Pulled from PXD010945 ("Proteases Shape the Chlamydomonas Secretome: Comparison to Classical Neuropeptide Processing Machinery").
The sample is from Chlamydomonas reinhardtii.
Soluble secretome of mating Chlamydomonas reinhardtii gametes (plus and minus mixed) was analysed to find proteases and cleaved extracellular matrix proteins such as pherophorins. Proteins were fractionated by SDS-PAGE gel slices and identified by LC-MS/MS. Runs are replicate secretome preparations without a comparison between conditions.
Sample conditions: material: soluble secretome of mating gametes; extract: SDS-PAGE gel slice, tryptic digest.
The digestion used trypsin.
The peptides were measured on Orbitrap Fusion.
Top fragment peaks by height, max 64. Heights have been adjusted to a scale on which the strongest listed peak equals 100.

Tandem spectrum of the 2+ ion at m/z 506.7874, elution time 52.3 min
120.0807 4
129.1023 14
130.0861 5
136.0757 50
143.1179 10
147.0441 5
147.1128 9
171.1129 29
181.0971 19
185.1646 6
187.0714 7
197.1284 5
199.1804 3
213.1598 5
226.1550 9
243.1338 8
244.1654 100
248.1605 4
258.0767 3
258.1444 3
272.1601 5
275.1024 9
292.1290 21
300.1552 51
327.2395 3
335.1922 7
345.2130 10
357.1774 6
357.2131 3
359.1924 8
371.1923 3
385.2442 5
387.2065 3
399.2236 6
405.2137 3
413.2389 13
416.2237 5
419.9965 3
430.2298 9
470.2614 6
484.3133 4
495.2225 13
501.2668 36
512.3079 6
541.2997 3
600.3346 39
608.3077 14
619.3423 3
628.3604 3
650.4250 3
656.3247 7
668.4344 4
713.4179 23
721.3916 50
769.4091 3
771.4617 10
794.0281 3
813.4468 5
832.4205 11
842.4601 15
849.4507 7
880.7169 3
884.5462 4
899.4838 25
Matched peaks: [(147.1128, "y1"), (244.1654, "y2"), (359.1924, "y3"), (430.2298, "y4"), (501.2668, "y5"), (600.3346, "y6"), (713.4179, "y7"), (357.2131, "y7²⁺"), (842.4601, "y8"), (899.4838, "y9"), (171.1129, "b2"), (300.1552, "b3"), (413.2389, "b4"), (512.3079, "b5"), (769.4091, "b8"), (129.1023, "y1-H2O"), (130.0861, "y1-NH3"), (226.1550, "y2-H2O"), (143.1179, "a2"), (272.1601, "a3"), (385.2442, "a4"), (484.3133, "a5"), (185.1646, "internal LV-CO"), (187.0714, "internal GE"), (213.1598, "internal LV"), (243.1338, "internal EL"), (357.1774, "internal VAAD"), (399.2236, "internal GELV")]
Top candidate: LGELVAADPK (prob. 99%)
Modified residues: none
Theoretical neutral mass: 1011.5601 Da
Precursor error: +0.2 ppm
Explained intensity: 59%
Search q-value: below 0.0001
Protein's organism: Chlamydomonas reinhardtii
Order not shown by the fragments: none